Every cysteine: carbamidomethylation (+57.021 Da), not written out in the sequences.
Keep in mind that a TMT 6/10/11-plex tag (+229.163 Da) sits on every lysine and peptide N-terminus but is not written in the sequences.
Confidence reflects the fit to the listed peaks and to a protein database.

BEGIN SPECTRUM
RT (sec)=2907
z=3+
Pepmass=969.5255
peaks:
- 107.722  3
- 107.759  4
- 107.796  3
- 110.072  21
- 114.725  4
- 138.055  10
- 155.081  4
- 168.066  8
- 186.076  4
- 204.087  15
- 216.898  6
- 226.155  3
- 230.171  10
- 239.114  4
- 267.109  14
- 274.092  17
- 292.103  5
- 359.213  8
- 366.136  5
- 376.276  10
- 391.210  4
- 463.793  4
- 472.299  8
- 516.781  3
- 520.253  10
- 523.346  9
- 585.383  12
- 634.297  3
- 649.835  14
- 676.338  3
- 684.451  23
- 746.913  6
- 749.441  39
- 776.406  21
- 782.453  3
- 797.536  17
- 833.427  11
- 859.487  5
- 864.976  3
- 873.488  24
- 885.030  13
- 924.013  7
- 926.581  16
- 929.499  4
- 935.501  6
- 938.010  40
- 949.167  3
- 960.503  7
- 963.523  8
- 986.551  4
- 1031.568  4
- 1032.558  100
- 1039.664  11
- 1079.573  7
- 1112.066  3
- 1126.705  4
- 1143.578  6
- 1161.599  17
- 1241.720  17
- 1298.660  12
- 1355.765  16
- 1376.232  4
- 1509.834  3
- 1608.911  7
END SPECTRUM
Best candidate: ELLVIELSDNPGVHEPGEPEFK
Conf.: confident
Chemical formula: C126[13C]8H210N28[15N]2O41
Calculated mass: 2905.5479 Da
Mass error: +2.3 ppm
Bonds covered: 18 of 21
Source protein: Carboxypeptidase E (Cpe, P15087)
Position in protein: 87-108
Stretches of unproven order: P11-G12, G17-E18, P19-E20
Marked peaks: 110.072: imm. H, 155.081: internal PG, 230.171: whole tag, 239.114: internal HE-CO, 267.109: internal HE, 359.213: b1, 376.276: y1, 391.210: internal PGVH, 472.299: b2, 516.781: y7²⁺, 520.253: internal PGVHE, 523.346: y2, 585.383: b3, 649.835: y9²⁺, 684.451: b4, 749.441: y4, 776.406: y12²⁺, 797.536: b5, 833.427: y13²⁺, 864.976: b14-NH3²⁺, 873.488: b14²⁺, 926.581: b6, 929.499: b15-NH3²⁺, 935.501: y6, 938.010: b15²⁺, 963.523: precursor-H2O³⁺, 1032.558: y7, 1039.664: b7, 1079.573: b18²⁺, 1112.066: y18²⁺, 1126.705: b8, 1161.599: y8, 1241.720: b9, 1298.660: y9, 1355.765: b10, 1509.834: b12, 1608.911: b13

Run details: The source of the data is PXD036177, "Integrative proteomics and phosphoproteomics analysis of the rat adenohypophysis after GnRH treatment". Organism of origin: Rattus norvegicus. The sample: material: adenohypophysis; multiplexed conditions: negative control and GnRH (gonadorelin) treated. Protein cleavage by trypsin. Acquired on Q Exactive HF with HCD.